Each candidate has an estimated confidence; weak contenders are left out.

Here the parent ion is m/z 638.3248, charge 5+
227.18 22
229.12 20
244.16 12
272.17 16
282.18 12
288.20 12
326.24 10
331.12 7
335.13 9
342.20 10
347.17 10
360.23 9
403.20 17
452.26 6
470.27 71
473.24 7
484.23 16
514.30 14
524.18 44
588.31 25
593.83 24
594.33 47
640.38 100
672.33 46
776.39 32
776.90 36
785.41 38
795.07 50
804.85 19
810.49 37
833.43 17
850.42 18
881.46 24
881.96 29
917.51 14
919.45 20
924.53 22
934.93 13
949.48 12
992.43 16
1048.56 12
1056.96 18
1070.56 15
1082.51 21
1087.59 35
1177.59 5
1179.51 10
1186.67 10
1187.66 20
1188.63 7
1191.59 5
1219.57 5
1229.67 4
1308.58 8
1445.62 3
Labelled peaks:
- y2, 288.20
- y4, 514.30
- y7, 919.45
- y8, 1082.51
- y9, 1219.57
- y14²⁺, 881.46
- b3-H2O, 282.18
- y14²⁺ 13C, 881.96
Peptide call: LSVVEYDPGTHDLKTLSLHYFEEPELR
Posterior probability: 90%
Monoisotopic mass: 3186.5873 Da | Mass error: +0.1 ppm | Observed mass: 3186.588 Da | Order not shown by the fragments: L1-L13, K14-L18, F21-E23, P24-E25, L26-R27

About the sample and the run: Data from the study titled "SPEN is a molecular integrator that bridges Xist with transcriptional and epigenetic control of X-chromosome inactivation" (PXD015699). Species: Mus musculus. Experimental condition: material: nuclear extract; extract: GFP-trap immunoprecipitate. Protease for the digest: trypsin. Instrument: Q Exactive HF-X, HCD.